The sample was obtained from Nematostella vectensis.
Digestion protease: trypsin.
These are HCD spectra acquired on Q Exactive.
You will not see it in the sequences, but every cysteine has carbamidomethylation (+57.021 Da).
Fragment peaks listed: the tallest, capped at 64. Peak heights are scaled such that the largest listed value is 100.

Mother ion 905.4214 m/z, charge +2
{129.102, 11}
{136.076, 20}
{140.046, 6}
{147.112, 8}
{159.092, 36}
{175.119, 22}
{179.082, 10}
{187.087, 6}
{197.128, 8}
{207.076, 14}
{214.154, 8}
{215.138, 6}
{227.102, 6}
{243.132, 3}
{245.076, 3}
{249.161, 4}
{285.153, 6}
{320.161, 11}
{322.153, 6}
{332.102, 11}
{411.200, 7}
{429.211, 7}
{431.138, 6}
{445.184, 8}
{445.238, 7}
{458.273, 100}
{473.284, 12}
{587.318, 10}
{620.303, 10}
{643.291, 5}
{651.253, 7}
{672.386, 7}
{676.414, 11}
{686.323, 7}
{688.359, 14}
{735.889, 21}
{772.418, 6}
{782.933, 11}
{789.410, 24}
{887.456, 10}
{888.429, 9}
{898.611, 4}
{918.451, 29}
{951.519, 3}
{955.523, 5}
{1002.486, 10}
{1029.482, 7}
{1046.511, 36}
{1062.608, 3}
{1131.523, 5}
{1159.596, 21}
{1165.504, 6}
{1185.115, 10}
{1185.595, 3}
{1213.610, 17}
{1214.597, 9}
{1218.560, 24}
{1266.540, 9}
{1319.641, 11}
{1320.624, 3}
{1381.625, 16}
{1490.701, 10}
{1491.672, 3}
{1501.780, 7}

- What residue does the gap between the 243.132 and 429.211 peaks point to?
  With a residue mass of 186.079, tryptophan (W) matches the gap of 186.079.

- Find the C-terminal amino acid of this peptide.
  Arginine, R.

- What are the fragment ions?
  136.076 (imm Y); 159.092 (imm W); 175.119 (y1); 215.138 (a2); 243.132 (b2); 285.153 (int(VAN)); 411.200 (b3-H2O); 429.211 (b3); 431.138 (int(DDEA)); 473.284 (y4); 772.418 (y7); 887.456 (y8); 1002.486 (y9); 1131.523 (y10); 1218.560 (y11); 1381.625 (y12)

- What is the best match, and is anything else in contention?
  ELWYSEDDEAVANLR
Confidence: firm, 99%